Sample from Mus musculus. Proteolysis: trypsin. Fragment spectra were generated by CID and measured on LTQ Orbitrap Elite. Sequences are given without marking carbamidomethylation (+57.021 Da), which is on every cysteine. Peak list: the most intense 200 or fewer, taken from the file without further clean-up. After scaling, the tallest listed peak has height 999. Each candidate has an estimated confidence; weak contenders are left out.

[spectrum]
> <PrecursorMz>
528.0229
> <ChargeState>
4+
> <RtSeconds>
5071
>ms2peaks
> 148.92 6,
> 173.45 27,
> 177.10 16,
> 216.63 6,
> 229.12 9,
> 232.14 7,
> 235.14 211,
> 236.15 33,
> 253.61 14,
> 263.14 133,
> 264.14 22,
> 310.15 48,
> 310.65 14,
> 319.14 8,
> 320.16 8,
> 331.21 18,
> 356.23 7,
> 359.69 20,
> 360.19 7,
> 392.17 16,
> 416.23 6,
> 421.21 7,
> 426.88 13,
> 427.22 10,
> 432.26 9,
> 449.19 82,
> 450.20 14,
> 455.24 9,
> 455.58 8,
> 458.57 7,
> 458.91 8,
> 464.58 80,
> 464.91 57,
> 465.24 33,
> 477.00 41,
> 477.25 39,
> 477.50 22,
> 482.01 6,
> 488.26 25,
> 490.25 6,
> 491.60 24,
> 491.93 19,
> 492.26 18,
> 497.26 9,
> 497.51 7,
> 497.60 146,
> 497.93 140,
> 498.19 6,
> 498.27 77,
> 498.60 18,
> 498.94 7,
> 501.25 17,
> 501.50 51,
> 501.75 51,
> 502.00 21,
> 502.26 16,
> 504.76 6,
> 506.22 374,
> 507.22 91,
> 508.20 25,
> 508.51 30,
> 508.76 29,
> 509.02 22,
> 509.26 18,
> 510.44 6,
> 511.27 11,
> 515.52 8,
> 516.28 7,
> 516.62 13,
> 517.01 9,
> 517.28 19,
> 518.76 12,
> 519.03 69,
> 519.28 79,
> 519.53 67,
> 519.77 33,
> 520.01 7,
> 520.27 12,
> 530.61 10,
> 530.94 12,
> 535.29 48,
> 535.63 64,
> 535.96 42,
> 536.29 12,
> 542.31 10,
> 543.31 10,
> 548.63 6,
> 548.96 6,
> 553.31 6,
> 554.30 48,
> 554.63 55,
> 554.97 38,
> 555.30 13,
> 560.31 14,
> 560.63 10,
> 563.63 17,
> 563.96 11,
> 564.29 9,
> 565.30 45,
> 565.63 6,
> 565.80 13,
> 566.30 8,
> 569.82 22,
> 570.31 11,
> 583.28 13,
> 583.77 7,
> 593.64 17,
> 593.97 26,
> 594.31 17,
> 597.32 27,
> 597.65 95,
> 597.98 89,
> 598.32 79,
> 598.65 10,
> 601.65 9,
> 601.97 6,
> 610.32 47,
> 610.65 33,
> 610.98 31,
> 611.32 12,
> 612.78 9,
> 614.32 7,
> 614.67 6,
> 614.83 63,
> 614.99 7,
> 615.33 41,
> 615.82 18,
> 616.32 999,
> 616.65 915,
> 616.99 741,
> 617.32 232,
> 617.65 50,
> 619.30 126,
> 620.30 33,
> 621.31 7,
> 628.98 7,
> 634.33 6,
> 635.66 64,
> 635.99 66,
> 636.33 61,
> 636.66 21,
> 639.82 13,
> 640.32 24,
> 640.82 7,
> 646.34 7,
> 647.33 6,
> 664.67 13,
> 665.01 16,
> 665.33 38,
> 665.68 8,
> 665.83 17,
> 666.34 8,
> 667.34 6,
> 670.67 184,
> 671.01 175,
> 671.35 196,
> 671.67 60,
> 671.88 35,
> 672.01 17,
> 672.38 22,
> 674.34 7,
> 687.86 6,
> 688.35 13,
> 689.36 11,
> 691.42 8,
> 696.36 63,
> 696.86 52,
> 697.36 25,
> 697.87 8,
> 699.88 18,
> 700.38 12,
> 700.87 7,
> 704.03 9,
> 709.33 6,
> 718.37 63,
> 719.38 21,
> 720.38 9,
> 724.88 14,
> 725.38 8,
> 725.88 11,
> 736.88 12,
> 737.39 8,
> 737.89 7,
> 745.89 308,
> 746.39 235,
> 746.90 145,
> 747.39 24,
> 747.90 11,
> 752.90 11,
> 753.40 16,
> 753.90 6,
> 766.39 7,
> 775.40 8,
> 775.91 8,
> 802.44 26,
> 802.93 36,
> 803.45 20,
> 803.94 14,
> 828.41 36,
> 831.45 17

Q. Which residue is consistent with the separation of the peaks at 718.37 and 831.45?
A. A residue mass of 113.08, that of leucine or isoleucine (L/I), matches the observed gap of 113.08.

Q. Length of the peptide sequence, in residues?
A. Number of residues: 20.

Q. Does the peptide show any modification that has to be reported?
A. None to report.

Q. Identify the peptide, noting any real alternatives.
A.
* VYGTVAHQDGHLLVLGGCGR (secure)

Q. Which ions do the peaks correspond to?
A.
- y2, 232.14
- y3, 392.17
- y4, 449.19
- y5, 506.22
- y5²⁺, 253.61
- y6, 619.30
- y6²⁺, 310.15
- y7, 718.37
- y7²⁺, 359.69
- y8, 831.45
- y8²⁺, 416.23
- y11²⁺, 569.82
- y15³⁺, 530.61
- y16³⁺, 563.63
- y17³⁺, 597.32
- y18³⁺, 616.32
- y19³⁺, 670.67
- b2, 263.14
- b3, 320.16
- b11²⁺, 583.28
- b12²⁺, 639.82
- b12³⁺, 426.88
- b13²⁺, 696.36
- b13³⁺, 464.58
- b14²⁺, 745.89
- b14³⁺, 497.60
- b15²⁺, 802.44
- b15³⁺, 535.29
- b16³⁺, 554.30
- a2, 235.14
- a2 isotope, 236.15
- b2 isotope, 264.14
- y6²⁺ isotope, 310.65
- y7²⁺ isotope, 360.19
- b12³⁺ isotope, 427.22
- y4 isotope, 450.20
- b13³⁺ isotope, 464.91
- b13³⁺ 2nd isotope, 465.24
- b14³⁺ isotope, 497.93
- b14³⁺ 2nd isotope, 498.27
- b14³⁺ 3rd isotope, 498.60
- y5 isotope, 507.22
- y15³⁺ isotope, 530.94
- b15³⁺ isotope, 535.63
- b15³⁺ 2nd isotope, 535.96
- b15³⁺ 3rd isotope, 536.29
- b16³⁺ isotope, 554.63
- b16³⁺ 2nd isotope, 554.97
- b16³⁺ 3rd isotope, 555.30
- y16³⁺ isotope, 563.96
- y18³⁺ isotope, 616.65
- y18³⁺ 2nd isotope, 616.99
- y18³⁺ 3rd isotope, 617.32
- y6 isotope, 620.30
- y6 2nd isotope, 621.31
- y19³⁺ isotope, 671.01
- y19³⁺ 2nd isotope, 671.35
- b13²⁺ isotope, 696.86
- b13²⁺ 2nd isotope, 697.36
- y7 isotope, 719.38
- y7 2nd isotope, 720.38
- b14²⁺ isotope, 746.39
- b14²⁺ 2nd isotope, 746.90
- b14²⁺ 3rd isotope, 747.39
- b15²⁺ isotope, 802.93

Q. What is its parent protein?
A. Kelch domain-containing protein 8B (Klhdc8b, Q9D2D9), residues 22 to 41.

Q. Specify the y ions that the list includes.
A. y2, y3, y4, y5, y6, y7, y8, y11, y15, y16, y17, y18 and y19.

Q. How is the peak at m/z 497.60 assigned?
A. The signal at m/z 497.60 corresponds to b14³⁺, namely the first 14 residues (VYGTVAHQDGHLLV), charge 3+.